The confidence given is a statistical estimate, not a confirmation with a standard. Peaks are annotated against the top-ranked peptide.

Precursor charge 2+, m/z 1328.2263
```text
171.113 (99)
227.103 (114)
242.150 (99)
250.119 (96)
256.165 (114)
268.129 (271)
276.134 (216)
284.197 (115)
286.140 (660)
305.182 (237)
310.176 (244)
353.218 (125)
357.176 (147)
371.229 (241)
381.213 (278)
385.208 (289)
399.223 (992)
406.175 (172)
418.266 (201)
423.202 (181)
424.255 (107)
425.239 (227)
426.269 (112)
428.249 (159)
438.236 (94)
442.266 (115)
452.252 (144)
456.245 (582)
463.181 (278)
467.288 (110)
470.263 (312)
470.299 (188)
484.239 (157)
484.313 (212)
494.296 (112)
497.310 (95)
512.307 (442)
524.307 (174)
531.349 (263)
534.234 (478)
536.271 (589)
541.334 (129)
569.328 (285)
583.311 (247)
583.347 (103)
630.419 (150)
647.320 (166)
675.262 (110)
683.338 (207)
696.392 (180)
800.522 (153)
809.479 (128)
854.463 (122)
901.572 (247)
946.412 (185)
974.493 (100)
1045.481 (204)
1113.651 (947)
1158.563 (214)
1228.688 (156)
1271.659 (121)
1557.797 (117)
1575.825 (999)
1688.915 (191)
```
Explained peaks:
b2: 171.113
b3: 284.197
GLD internal: 286.140
y3: 305.182
APST internal: 357.176
a4: 371.229
b4-H2O: 381.213
GLDV internal: 385.208
b4: 399.223
y4: 418.266
PSYD internal: 463.181
PDTGL internal: 484.239
PSTLL internal: 512.307
y5: 531.349
a6: 541.334
b6: 569.328
PDTGLV internal: 583.311
y6: 630.419
PSYDPD internal: 675.262
y8: 800.522
b9: 854.463
y9: 901.572
y11: 1113.651
y12: 1228.688
y15: 1575.825
y16: 1688.915
Top candidate: LGLDVAPSTLLPSYDPDTGLVLLTGK
Match confidence: 0.98
Mods: none; Formula: C121H199N27O39; Error: -1.4 ppm; Cleavages seen: 15 of 25; Source protein: Coronin-7 (CORO7, P57737); Neutral mass: 2654.438 Da; Residues the ladder does not order: L1-G2, V5-A6, P7-T9, P12-Y14, P16-D17, G19-L20, T24-K26

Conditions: The sample was taken from Homo sapiens. Sample details: clinical group: histologically normal; time: adult; material: monocytes; extract: basic reversed-phase peptide fractionation; method: basic reversed-phase fractionation, LTQ Orbitrap Elite; fraction: 05. The fragmentation method was HCD.